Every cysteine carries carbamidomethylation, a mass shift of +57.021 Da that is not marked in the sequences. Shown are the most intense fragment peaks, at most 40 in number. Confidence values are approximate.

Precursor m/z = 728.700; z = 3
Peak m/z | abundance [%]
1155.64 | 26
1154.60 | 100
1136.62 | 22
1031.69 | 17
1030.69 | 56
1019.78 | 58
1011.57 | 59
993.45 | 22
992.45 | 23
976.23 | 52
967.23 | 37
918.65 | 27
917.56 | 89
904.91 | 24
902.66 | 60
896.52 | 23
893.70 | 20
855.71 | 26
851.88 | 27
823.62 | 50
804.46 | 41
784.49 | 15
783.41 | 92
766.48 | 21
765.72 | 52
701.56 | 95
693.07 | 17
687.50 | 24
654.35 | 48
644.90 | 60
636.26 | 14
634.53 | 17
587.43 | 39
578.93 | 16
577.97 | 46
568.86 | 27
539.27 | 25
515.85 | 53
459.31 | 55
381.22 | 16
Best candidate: RLDFTGNLIE[Methyl]DIEDGTFSK (good, 90%)
Calculated monoisotopic mass: 2183.0746 Da; Measured neutral mass: 2183.078 Da; Stretches of unproven order: R1-N7
Assignments: 381.22 y3; 539.27 y5; 654.35 y6; 783.41 y7; 896.52 y8; 1011.57 y9; 1154.60 y10; 577.97 y10++; 634.53 y11++; 804.46 b7; 917.56 b8; 459.31 b8++; 1030.69 b9; 515.85 b9++; 587.43 b10++; 644.90 b11++; 701.56 b12++; 765.72 b13++; 823.62 b14++; 851.88 b15++; 902.66 b16++; 976.23 b17++; 1019.78 b18++; 568.86 y10-H2O++; 893.70 b16-H2O++; 784.49 y7 iso1; 918.65 b8 iso1; 1031.69 b9 iso1; 1155.64 y10 iso1

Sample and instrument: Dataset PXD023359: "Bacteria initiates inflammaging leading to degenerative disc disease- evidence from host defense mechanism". Taxon: Homo sapiens. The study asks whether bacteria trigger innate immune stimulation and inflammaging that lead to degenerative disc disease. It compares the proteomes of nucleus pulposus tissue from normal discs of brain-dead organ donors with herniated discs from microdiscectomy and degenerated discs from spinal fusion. Experimental condition: clinical group: normal disc. Proteins were cut into peptides with trypsin. Run on LTQ Orbitrap Velos, fragmented with CID. Expect fragment mass errors of up to 0.5 m/z.